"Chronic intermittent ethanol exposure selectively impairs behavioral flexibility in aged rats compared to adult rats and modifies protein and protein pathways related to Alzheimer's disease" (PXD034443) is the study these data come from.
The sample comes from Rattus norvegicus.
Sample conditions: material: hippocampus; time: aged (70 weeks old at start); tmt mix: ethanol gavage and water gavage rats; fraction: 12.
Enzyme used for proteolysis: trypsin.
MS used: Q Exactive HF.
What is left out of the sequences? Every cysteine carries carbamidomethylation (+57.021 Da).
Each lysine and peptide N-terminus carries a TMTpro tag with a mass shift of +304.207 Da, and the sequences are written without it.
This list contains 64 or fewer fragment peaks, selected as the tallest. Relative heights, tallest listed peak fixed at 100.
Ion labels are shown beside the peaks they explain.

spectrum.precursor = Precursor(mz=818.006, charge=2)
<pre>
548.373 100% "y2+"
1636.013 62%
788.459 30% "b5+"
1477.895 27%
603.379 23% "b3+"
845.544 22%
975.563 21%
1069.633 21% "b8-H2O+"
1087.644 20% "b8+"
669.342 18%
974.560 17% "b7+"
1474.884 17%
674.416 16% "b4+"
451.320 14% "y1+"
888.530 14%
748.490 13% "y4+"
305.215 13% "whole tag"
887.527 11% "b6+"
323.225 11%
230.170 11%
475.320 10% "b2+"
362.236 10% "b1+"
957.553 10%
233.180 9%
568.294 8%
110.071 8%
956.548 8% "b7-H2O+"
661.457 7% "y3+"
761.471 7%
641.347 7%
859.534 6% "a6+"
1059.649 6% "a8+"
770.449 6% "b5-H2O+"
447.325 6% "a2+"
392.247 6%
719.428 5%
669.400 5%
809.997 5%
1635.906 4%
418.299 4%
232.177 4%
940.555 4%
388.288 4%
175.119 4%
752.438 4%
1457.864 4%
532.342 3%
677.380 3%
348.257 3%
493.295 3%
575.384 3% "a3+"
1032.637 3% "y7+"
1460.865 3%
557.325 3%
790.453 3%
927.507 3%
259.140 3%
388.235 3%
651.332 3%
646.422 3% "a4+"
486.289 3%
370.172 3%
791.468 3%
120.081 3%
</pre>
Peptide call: GLQANVSIPK (prob. 99%)
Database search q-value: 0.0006
Stretches of unproven order: none